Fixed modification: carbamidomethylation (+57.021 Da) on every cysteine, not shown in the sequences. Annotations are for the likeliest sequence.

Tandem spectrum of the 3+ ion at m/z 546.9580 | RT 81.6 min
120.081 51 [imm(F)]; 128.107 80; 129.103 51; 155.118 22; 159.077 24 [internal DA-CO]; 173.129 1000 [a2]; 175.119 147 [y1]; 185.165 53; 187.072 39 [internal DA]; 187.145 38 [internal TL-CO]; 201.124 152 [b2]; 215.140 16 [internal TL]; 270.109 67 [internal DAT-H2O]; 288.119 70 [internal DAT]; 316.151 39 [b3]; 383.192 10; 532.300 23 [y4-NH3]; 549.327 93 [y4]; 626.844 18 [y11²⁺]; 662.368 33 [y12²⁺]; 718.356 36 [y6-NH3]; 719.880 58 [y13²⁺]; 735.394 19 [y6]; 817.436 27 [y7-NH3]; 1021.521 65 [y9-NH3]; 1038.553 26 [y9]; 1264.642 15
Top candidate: TVDATLGFVADAFRR (high)
Mods: none; Precursor error: -0.2 ppm; Backbone bonds with an ion: 7 of 14; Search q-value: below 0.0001; Neutral mass: 1637.852 Da

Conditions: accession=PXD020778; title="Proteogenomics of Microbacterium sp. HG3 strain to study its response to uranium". Taxon: Microbacterium sp. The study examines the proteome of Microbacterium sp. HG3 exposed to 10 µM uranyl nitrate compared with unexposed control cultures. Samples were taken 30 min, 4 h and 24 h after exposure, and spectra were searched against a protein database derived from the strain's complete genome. Proteolysis was carried out with trypsin. Measured on Q Exactive HF.